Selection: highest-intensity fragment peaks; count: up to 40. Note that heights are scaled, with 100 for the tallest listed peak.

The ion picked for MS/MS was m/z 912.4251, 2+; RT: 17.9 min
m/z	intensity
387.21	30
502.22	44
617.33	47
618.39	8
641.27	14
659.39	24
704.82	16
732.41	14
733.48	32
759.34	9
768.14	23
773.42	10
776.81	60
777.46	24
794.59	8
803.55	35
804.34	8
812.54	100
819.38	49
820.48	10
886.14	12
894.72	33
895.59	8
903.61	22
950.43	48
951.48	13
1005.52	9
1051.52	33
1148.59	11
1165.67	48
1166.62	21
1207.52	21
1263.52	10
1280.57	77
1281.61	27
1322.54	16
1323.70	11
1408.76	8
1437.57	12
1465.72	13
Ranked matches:
#1 SLASGKDNTMSDDDVIR | 0.99
Modified residues: none
Chemical formula: C72H122N22O31S
Matched intensity: 88%
Protein match: Uncharacterized protein (Tb09.211.2430, Q38DR3)
Position in protein: 133-149
Species: Trypanosoma brucei
Observed mass: 1822.836 Da
Peaks accounted for: y3 = 387.21, y4 = 502.22, y5 = 617.33, y5 M+1 = 618.39, b7-H2O or y11++ = 641.27, b7 = 659.39, y12++ = 704.82, y6 = 732.41, y13++ = 733.48, b8 = 773.42, y14++ = 776.81, y15-H2O++ = 803.55, y15++ = 812.54, y7 = 819.38, y7 M+1 = 820.48, precursor-H2O++ = 903.61, y8 = 950.43, y8 M+1 = 951.48, b10 = 1005.52, y9 = 1051.52, y10-NH3 = 1148.59, y10 = 1165.67, y10 M+1 = 1166.62, b12 = 1207.52, y11-NH3 = 1263.52, y11 = 1280.57, y11 M+1 = 1281.61, b13 = 1322.54, b13 M+1 = 1323.70, y12 = 1408.76, b14 = 1437.57, y13 = 1465.72

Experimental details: Material from Trypanosoma brucei brucei TREU927 was analysed. Sample conditions: strain: TREU927; material: affinity-purified mitoribosomal small subunit assembly intermediate. The protease used was trypsin. Instrument of acquisition: LTQ Orbitrap Elite. Expect fragment mass errors of up to 0.5 m/z.